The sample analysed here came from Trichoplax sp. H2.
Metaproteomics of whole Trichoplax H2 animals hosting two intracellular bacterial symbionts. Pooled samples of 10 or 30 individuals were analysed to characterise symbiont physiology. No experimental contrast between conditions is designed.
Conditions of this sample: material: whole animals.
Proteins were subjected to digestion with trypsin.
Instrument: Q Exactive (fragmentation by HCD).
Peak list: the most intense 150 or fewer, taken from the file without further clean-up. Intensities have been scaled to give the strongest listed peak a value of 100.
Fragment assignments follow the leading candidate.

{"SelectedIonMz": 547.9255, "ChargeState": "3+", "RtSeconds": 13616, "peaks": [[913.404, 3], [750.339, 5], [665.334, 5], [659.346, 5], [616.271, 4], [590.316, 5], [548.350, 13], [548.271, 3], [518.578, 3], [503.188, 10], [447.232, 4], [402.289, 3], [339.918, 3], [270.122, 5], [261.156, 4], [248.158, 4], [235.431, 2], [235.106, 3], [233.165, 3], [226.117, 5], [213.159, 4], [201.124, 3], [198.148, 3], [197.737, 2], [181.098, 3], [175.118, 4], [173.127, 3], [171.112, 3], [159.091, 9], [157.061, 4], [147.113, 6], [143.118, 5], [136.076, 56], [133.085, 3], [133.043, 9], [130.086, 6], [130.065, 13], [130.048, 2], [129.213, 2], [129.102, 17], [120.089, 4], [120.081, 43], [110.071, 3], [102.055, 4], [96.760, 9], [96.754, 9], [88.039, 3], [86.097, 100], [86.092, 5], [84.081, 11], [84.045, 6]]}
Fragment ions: 147.113 = y1 +K, 248.158 = y2 +T, 590.316 = y6, 750.339 = y7 +C[+57.0215], 913.404 = y8 +Y, 503.188 = b5, 616.271 = b6 +I, 129.102 = y1-18, 130.086 = y1-17, 88.039 = a1, 213.159 = VI internal, 84.045 = immonium E-18, 84.081 = immonium K-17, 86.097 = immonium L/I, 102.055 = immonium E, 133.043 = immonium C(cam), 136.076 = immonium Y
Putative peptide: DC[+57.0215]AGVILYC[+57.0215]AEAATK (99%)
Modifications: carbamidomethylation on C2 and carbamidomethylation on C9
Formula: C69H112N18O24S2
Theoretical neutral mass: 1640.7538 Da
Intensity explained: 57%
Bonds covered: 7 of 14
Source protein: Isovaleryl-CoA dehydrogenase, mitochondrial (TRIADDRAFT_27663, B3S1J5)
Protein positions: 355-369
Residues the ladder does not order: D1-V5, A10-A13